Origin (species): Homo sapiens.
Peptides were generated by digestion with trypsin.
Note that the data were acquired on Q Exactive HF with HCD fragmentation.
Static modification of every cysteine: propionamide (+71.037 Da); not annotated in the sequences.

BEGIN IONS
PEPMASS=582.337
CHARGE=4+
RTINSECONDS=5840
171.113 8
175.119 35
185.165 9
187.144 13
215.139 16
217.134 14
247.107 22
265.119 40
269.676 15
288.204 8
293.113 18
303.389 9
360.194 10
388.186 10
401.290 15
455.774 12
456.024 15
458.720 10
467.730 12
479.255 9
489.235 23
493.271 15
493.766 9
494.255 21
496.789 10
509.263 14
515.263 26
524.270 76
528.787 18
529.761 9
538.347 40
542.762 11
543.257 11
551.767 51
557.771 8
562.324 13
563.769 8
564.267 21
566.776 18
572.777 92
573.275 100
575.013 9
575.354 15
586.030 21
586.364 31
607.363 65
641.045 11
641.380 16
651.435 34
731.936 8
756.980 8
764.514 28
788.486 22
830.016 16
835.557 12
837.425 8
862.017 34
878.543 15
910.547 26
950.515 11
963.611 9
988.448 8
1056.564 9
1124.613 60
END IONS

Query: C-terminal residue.
Arginine (R)

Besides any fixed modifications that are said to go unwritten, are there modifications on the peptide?
Yes, it carries oxidation on M11.

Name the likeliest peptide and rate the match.
EYITPFIRPVM[Oxidation]QALLHIIR
How sure: 99%
Close rivals: none

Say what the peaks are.
y(1): 175.12
y(2): 288.20
y(3): 401.29
y(4): 538.35
y(4)++: 269.68
y(5): 651.44
y(6): 764.51
y(7): 835.56
y(8): 963.61
y(12)++: 731.94
y(13)++: 788.49
y(14)++: 862.02
y(14)+++: 575.01
y(15)++: 910.55
y(15)+++: 607.36
y(16)+++: 641.05
b(2): 293.11
y(14)-CH4SO++: 830.02
y(15)-CH4SO++: 878.54
b(3)-H2O: 388.19
b(4)-H2O: 489.24
a(2): 265.12
int PVM[Oxidation]QA: 543.26
y(16)+++ isotope: 641.38